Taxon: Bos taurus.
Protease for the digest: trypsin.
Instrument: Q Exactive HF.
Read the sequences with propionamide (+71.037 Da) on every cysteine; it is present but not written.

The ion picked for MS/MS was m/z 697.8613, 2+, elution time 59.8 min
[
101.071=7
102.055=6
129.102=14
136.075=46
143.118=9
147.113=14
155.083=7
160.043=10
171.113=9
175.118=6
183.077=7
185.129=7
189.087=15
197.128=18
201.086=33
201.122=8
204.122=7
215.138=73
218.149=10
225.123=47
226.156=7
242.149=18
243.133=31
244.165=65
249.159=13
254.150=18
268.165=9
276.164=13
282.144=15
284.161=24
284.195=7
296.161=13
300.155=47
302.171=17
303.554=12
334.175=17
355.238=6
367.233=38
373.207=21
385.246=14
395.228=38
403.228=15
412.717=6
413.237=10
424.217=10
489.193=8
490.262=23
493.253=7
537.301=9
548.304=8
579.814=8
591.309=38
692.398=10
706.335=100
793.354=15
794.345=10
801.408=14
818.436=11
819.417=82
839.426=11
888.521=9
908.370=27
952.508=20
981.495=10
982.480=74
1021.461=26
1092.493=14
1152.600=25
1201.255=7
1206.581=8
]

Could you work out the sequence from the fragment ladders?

The 2+ precursor ion, m/z 697.8613, has neutral mass 1393.708 Da.

y series, C-terminal residue first, counted from water plus a proton (19.018):
y1 147.113: +128.095 = K
y2 218.149: +71.036 = A
y4 403.228: +185.079 = a gap that fits A + N, or G + Q (order open)
y5 490.262: +87.034 = S
y6 591.309: +101.047 = T
y7 706.335: +115.026 = a gap consistent with D
y8 819.417: +113.082 = L/I
y9 982.480: +163.063 = Y
y11 1152.600: +170.120 = a gap that fits A + V, or G + L/I (order open)
Gap between the last y ion and the whole peptide (MH+): 242.12 = a gap that fits E + L/I, or N + Q (order open)

From the N-terminus, the b series, with one proton (1.007) as its origin:
b2 243.133: +242.126 = a gap that fits E + L/I, or K + N (order open)
b3 300.155: +57.022 = G
b4 413.237: +113.082 = L/I

That gives [gap 242.126]GLYL[gap 115.026]TS[gap 185.079]AK; these steps do not settle the rest. Leu and Ile weigh the same, so both are written L.

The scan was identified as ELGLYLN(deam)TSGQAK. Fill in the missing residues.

The gap of 242.126 is EL, calculated 242.127.
The gap of 115.026 is N(deam), calculated 115.027.
The gap of 185.079 is GQ, calculated 185.080.
Calculated mass 1393.709 Da; observed 1393.708 Da.

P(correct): 0.99
Fragment assignments: y1 (147.113), y2 (218.149), y4 (403.228), y5 (490.262), y6 (591.309), y6++ (296.161), y7 (706.335), y8 (819.417), y9 (982.480), y11 (1152.600), b2 (243.133), b3 (300.155), b4 (413.237), y1-H2O (129.102), y2-NH3 (201.122), y8-H2O (801.408), b2-H2O (225.123), b3-H2O (282.144), b4-H2O (395.228), a1 (102.055), a2 (215.138), a4 (385.246), internal LG-CO (143.118), internal LG (171.113), internal TS (189.087), internal LGL (284.195), internal GLY (334.175), immonium Q (101.071), immonium Y (136.075)